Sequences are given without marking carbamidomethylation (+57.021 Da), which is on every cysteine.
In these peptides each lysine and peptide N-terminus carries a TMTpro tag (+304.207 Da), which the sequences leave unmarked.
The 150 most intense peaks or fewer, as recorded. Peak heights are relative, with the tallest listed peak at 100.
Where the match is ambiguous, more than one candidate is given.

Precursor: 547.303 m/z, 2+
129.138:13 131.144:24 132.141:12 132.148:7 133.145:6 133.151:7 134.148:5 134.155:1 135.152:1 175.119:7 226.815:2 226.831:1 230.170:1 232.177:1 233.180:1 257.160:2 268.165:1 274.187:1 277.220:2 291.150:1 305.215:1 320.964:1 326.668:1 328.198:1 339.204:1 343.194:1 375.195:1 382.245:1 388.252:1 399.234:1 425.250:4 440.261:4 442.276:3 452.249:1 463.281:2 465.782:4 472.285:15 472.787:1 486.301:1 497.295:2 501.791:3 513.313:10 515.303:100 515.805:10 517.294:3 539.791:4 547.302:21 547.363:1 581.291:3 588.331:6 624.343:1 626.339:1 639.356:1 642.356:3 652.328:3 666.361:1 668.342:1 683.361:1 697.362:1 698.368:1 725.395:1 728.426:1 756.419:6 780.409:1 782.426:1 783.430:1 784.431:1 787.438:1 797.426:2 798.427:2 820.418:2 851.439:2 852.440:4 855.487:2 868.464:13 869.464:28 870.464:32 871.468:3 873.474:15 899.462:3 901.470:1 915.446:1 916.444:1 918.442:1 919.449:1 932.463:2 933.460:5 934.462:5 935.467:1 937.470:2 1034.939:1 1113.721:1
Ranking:
  M[Oxidation]EAPAVR	very likely, 90%
Elemental formula: C40[13C]7H81N11[15N]2O14S | Intensity explained: 59% | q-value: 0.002 | Observed mass: 1092.591 Da
Explained peaks: 515.303 -> precursor-CH4SO++ | 131.144 -> reporter ion | 547.302 -> precursor++ | 129.138 -> reporter ion | 132.141 -> reporter ion | 513.313 -> y5 | 515.805 -> precursor-CH4SO++ isotope | 133.151 -> reporter ion | 132.148 -> reporter ion | 175.119 -> y1 | 588.331 -> b3-CH4SO | 133.145 -> reporter ion | 756.419 -> b5-CH4SO | 134.148 -> reporter ion | 425.250 -> y4-NH3 | 642.356 -> y6 | 652.328 -> b3 | 517.294 -> b2-CH4SO | 442.276 -> y4 | 581.291 -> b2 | 820.418 -> b5 | 855.487 -> b6-CH4SO | 257.160 -> y5++ | 305.215 -> intact tag | 901.470 -> b6-H2O | 134.155 -> reporter ion | 452.249 -> b1 | 135.152 -> reporter ion | 274.187 -> y2 | 328.198 -> y3-NH3

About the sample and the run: Digested with trypsin. Spectrometer: Orbitrap Fusion Lumos.